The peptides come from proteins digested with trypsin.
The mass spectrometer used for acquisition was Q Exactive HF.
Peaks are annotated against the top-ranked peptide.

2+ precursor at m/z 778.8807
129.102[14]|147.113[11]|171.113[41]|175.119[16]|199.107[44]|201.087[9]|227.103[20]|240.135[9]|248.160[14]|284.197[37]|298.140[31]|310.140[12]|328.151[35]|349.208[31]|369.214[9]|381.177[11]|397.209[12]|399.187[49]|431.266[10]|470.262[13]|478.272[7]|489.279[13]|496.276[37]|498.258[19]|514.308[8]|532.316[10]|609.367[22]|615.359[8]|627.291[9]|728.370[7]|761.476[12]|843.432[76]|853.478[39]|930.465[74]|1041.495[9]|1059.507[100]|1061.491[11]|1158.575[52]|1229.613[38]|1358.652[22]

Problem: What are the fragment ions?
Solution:
175.119	y1
489.279	y5
843.432	y8
930.465	y9
1059.507	y10
1158.575	y11
1229.613	y12
1358.652	y13
199.107	b2
328.151	b3
399.187	b4
498.258	b5
1041.495	y10-H2O
310.140	b3-H2O
381.177	b4-H2O
171.113	a2
470.262	a5
201.087	int(EA)
227.103	int(PE)
298.140	int(PEA)
397.209	int(PEAV)

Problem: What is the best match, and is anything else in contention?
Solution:
1. TPEAVESPQEASGVR | very high, 99%